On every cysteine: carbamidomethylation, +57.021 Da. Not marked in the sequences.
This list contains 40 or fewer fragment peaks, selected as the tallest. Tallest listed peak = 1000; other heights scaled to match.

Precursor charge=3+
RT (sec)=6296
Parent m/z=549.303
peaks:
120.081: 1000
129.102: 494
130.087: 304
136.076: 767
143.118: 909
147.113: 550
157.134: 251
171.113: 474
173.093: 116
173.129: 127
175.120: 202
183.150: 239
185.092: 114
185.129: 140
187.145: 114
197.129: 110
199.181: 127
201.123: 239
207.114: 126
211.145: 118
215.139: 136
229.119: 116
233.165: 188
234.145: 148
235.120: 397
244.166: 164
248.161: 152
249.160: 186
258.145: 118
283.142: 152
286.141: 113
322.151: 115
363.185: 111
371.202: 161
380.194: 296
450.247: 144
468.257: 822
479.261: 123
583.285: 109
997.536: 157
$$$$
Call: AVLEHVTSLLDPHSK, confident
PTMs: none
Molecular formula: C73H120N20O23
Intensity explained: 48%
Bond coverage: 7 of 14
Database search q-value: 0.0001
From protein: V-type proton ATPase 116 kDa subunit a 3 (vha-6, G5EGP4)
Neutral mass: 1644.887 Da
Order not fixed by the main ion series: A1-V2, L3-V6, T7-L10
Marked peaks:
  147.113 y1 +K
  234.145 y2 +S
  371.202 y3 +H
  468.257 y4 +P
  583.285 y5 +D
  997.536 y9
  171.113 b2 +AV
  129.102 y1-18
  130.087 y1-17
  450.247 y4-18
  283.142 y5-18^2
  143.118 a2
  322.151 PHS internal
  380.194 LEH internal
  479.261 VLEH internal

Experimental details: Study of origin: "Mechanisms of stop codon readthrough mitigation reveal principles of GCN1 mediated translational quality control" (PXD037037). The study's record names Caenorhabditis elegans and Homo sapiens. Enzyme: trypsin. Instrument: Q Exactive HF; fragmentation: HCD.